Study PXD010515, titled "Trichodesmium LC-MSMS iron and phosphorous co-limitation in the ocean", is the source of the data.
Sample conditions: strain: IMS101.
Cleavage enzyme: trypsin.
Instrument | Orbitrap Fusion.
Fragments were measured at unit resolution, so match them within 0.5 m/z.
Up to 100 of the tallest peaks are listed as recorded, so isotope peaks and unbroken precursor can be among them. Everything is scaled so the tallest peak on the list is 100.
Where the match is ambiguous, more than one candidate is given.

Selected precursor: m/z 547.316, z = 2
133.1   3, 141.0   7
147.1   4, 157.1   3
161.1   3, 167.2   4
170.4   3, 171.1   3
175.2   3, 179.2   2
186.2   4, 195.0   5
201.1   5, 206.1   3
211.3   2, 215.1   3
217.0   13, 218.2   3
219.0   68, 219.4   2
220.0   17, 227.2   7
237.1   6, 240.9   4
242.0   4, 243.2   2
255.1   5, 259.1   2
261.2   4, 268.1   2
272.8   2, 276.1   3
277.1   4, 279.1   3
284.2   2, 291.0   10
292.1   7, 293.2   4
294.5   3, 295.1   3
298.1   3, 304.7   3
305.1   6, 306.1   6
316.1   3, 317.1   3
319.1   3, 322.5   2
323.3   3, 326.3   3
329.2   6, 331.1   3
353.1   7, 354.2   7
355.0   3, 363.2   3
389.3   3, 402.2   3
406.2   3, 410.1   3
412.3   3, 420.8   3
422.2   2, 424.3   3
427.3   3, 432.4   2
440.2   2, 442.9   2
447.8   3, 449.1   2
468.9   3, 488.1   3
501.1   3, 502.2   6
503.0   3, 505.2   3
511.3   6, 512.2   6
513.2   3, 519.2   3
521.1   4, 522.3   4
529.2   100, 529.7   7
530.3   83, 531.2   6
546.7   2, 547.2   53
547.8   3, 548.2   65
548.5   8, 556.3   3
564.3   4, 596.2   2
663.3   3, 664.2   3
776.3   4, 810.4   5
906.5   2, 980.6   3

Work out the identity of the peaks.
147.1 y1, 305.1 y3, 406.2 y4, 564.3 y6, 663.3 y7, 810.4 y8, 980.6 y10, 284.2 b3

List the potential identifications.
IGLFVGTTTGK
Confidence in the match: high
Not ruled out: none

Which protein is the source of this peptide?
Flavodoxin (fld, O52659), residues 4 to 14.